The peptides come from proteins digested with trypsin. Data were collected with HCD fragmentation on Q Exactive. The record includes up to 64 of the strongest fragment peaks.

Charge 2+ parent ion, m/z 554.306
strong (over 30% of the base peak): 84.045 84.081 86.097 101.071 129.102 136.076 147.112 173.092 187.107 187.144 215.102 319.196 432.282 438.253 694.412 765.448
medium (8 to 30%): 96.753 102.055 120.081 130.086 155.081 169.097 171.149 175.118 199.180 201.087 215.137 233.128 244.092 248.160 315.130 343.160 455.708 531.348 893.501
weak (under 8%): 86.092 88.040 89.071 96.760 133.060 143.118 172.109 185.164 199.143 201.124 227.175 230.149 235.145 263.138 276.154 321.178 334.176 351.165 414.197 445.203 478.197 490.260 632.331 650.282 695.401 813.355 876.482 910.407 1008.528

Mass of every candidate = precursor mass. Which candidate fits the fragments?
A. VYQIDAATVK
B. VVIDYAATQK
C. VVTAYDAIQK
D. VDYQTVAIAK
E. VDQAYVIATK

It is E, VDQAYVIATK.

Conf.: near certain, 99%
Annotation: 84.045 [Imm-Q-NH3], 84.081 [Imm-K-NH3], 86.097 [Imm-L/I], 88.040 [Imm-D], 101.071 [Imm-Q], 129.102 [y1-H2O], 130.086 [y1-NH3], 136.076 [Imm-Y], 147.112 [y1], 155.081 [int(AT-H2O)], 173.092 [int(AT)], 187.107 [a2], 215.102 [b2], 230.149 [y2-H2O], 235.145 [int(YV-CO)], 244.092 [int(DQ)], 248.160 [y2], 263.138 [int(YV)], 315.130 [int(DQA)], 319.196 [y3], 334.176 [int(AYV)], 343.160 [b3], 414.197 [b4], 432.282 [y4], 438.253 [y8-H2O²⁺], 531.348 [y5], 694.412 [y6], 765.448 [y7], 876.482 [y8-NH3], 893.501 [y8], 1008.528 [y9]